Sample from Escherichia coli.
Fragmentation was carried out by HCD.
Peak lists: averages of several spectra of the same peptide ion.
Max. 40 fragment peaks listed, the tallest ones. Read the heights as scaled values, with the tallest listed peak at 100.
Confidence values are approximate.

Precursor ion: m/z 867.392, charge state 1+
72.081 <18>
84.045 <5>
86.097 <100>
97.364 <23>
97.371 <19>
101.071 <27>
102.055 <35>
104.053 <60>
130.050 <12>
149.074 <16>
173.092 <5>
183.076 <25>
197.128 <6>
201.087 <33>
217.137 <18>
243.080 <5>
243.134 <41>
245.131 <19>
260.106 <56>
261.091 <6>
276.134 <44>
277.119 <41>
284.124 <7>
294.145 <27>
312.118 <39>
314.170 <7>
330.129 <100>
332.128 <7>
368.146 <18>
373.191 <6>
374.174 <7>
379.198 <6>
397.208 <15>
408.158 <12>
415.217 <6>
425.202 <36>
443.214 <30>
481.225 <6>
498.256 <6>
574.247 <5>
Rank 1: EAELMQF, probability 0.99
Molecular formula: C38H58N8O13S; Monoisotopic mass: 866.3844 Da; Cleavages seen: 4 of 6; From protein: Ribosome-recycling factor (frr, P0A805)
Peak annotations:
b3: 330.129
imm L/I: 86.097
imm M: 104.053
internal-MQ: 260.106
y2-H2O: 276.134
internal-EL: 243.134
a1: 102.055
b2: 201.087
b4: 443.214
imm Q: 101.071
y2: 294.145
internal-LM: 245.131
internal-LM-CO: 217.137
internal-AEL: 314.170
internal-ELM: 374.174
internal-LMQ: 373.191
a4: 415.217
a2: 173.092
b5: 574.247
imm E-H2O: 84.045